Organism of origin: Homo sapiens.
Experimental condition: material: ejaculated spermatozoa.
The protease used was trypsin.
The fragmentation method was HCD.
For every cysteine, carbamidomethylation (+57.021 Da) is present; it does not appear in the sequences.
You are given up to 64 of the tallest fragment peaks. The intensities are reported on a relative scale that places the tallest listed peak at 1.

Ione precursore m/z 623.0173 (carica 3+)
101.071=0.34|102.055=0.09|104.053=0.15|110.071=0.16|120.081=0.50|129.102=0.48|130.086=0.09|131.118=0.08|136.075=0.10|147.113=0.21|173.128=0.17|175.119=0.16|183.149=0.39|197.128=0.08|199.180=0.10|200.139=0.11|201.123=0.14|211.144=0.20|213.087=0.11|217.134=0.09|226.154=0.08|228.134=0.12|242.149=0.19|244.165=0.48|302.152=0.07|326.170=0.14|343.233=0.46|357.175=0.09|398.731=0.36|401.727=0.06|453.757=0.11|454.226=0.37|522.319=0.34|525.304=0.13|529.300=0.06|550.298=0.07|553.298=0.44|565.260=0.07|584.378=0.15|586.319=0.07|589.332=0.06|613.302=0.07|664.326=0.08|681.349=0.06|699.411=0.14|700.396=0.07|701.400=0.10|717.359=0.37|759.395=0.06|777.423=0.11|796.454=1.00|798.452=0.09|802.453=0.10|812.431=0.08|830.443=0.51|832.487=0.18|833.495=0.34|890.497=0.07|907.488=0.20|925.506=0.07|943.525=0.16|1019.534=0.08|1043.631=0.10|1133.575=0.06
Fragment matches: 147.113: y1 +K, 244.165: y2 +P, 343.233: y3 +V, 584.378: y5 +LQ, 796.454: y7 +PD, 398.731: y7^2+, 200.139: b2 +AK, 529.300: b5 +ESL, 586.319: b6 +G, 717.359: b7 +M, 830.443: b8 +L, 943.525: b9 +L, 129.102: y1-H2O, 130.086: y1-NH3, 226.154: y2-H2O, 907.488: y8-NH3, 453.757: y8-H2O^2+, 802.453: a8, 173.128: SL-CO internal, 197.128: VP internal, 201.123: SL internal, 213.087: PD internal, 228.134: QV internal, 242.149: LQ internal, 302.152: LGM internal, 326.170: PDL internal, 357.175: DLQ internal, 454.226: LQPD internal, 553.298: PDLQV internal, 101.071: imm. Q, 102.055: imm. E, 104.053: imm. M
Top candidate: AKESLGMLLQPDLQVPK
Probability correct: 99%
Calculated mass: 1866.0285 Da | Precursor mass error: +0.9 ppm | Protein's organism: Homo sapiens | Measured neutral mass: 1866.030 Da | Order not shown by the fragments: A1-K2, E3-L5, P11-D12, L13-Q14